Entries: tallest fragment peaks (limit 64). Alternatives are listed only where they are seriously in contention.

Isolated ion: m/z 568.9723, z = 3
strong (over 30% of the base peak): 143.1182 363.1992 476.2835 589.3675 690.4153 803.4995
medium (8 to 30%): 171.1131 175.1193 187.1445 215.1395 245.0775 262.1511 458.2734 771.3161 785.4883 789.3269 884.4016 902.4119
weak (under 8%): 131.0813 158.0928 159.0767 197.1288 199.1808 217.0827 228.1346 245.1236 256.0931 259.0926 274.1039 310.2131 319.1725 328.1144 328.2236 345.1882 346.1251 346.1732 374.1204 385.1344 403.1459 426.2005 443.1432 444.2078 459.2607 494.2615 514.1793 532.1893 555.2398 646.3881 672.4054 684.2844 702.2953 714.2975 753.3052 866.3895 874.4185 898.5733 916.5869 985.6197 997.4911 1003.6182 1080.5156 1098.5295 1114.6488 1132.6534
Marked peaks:
y4 476.2835
y6 690.4153
y3 363.1992
a2 143.1182
y5 589.3675
y7 803.4995
int LT-28 187.1445
b2 171.1131
y1 175.1193
b8-18 771.3161
int LT 215.1395
y7-18 785.4883
b9-18 884.4016
y2 262.1511
int DE 245.0775
b8 789.3269
b9 902.4119
y4-18 458.2734
int DEE 374.1204
int LT-18 197.1288
y9 1003.6182
y3-17 346.1732
y2-17 245.1236
int TD 217.0827
int GTD-18 256.0931
y6-18 672.4054
y1-17 158.0928
b11-18 1098.5295
y8 916.5869
int GTDE 403.1459
y4-17 459.2607
y8-18 898.5733
b7 702.2953
int EE 259.0926
int ILT-18 310.2131
b7-18 684.2844
b6-18 555.2398
b3 228.1346
int GT 159.0767
int TDE 346.1251
y10-18 1114.6488
int TDE-18 328.1144
b10-18 997.4911
b5-18 426.2005
int ILT 328.2236
int GT-28 131.0813
int GTD 274.1039
b5 444.2078
y3-18 345.1882
a9 874.4185
y10 1132.6534
Shortlist:
1. GLGTDEESILTLLTSR, high, 99%
Formula: C72H125N19O28
Calculated mass: 1703.8941 Da
Explained intensity: 92%
Protein match: Annexin A5 (ANXA5, P08758)
Residues: 30-45
Organism: Homo sapiens
Measured neutral mass: 1703.895 Da

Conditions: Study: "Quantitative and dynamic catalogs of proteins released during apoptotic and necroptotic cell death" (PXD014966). Organism: Homo sapiens. Sample details: time: 3 h; method: label-free. Digestion was done with trypsin. Dissociation method: HCD.